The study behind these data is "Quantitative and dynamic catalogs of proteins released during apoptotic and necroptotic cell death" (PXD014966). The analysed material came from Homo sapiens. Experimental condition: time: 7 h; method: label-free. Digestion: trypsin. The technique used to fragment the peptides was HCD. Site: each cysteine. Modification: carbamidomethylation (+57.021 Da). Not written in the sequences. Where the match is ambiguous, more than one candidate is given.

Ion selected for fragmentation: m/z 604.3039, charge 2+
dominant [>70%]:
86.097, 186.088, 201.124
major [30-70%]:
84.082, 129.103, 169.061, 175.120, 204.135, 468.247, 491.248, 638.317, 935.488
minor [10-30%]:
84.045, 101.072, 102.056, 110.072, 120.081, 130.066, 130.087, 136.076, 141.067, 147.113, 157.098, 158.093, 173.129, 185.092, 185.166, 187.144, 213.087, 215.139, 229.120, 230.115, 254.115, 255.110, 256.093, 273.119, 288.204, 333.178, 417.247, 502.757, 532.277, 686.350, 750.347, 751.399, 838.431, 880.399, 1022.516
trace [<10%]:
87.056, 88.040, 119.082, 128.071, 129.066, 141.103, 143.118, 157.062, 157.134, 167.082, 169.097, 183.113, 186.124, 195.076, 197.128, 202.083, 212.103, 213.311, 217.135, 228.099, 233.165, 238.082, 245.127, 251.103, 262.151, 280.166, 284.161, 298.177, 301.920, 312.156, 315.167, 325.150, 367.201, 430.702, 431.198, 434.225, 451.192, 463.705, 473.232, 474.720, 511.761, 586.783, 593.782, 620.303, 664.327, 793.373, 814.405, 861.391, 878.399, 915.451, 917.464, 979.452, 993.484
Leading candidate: ANSPSLFGTEGK (confident, 99%)
Modified residues: none; Theoretical neutral mass: 1206.5881 Da; Matched intensity: 65%; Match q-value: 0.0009; Protein's organism: Homo sapiens
Fragment annotation:
84.045,immonium E-H2O
84.082,immonium K-NH3
86.097,immonium L/I
87.056,immonium N
102.056,immonium E
120.081,immonium F
129.103,y_1-H2O+
130.087,y_1-NH3+
147.113,y_1+
157.098,internal-SP-CO
158.093,a_2+
167.082,internal-SP-H2O
169.061,b_2-NH3+
173.129,internal-SL-CO
183.113,internal-SL-H2O
185.092,internal-SP
186.088,b_2+
186.124,y_2-H2O+
201.124,internal-SL
202.083,internal-NS
204.135,y_2+
245.127,a_3+
255.110,b_3-H2O+
256.093,b_3-NH3+
273.119,b_3+
280.166,internal-PSL-H2O
298.177,internal-PSL
315.167,y_3-H2O+
333.178,y_3+
367.201,y_7-H2O++
434.225,y_4+
468.247,y_9++
473.232,y_5-H2O+
491.248,y_5+
502.757,y_10-H2O++
511.761,y_10++
620.303,y_6-H2O+
638.317,y_6+
751.399,y_7+
838.431,y_8+
935.488,y_9+
1022.516,y_10+